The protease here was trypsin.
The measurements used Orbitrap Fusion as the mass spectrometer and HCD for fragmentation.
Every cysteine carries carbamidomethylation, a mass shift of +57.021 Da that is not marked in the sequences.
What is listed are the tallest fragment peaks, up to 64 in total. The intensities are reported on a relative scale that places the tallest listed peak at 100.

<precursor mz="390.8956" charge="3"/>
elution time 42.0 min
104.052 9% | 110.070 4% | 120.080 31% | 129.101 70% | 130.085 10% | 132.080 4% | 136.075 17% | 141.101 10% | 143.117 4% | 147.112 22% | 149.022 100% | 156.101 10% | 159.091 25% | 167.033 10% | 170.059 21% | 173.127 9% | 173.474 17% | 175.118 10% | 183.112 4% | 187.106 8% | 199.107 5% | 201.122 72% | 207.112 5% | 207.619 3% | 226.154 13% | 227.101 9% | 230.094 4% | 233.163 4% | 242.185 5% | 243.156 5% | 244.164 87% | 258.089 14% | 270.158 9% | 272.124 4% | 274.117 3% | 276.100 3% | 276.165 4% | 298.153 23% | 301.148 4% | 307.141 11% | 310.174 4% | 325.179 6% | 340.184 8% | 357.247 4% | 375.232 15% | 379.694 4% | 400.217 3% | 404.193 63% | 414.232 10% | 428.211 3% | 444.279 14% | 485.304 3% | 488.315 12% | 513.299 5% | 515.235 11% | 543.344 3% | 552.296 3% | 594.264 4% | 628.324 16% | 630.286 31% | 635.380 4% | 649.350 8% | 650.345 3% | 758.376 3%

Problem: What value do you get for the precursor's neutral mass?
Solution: Applying (m/z − 1.00728) × 3 yields 1169.665 Da.

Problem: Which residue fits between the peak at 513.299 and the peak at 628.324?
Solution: The match is aspartate (D): gap 115.025, residue mass 115.027.

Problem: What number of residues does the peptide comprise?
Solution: The peptide is 11 residues long.

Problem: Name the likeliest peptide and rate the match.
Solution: LKGDVDVSIPK
Posterior probability: 99%

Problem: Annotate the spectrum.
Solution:
mz,ion
147.11,y1
244.16,y2
357.25,y3
444.28,y4
543.34,y5
242.19,b2
414.23,b4
207.62,b4(2+)
513.30,b5
628.32,b6
129.10,y1-H2O
130.09,y1-NH3
226.15,y2-H2O
141.10,b3-H2O(2+)
199.11,b4-NH3(2+)
485.30,a5
272.12,internal-GDV
301.15,internal-KGD
400.22,internal-KGDV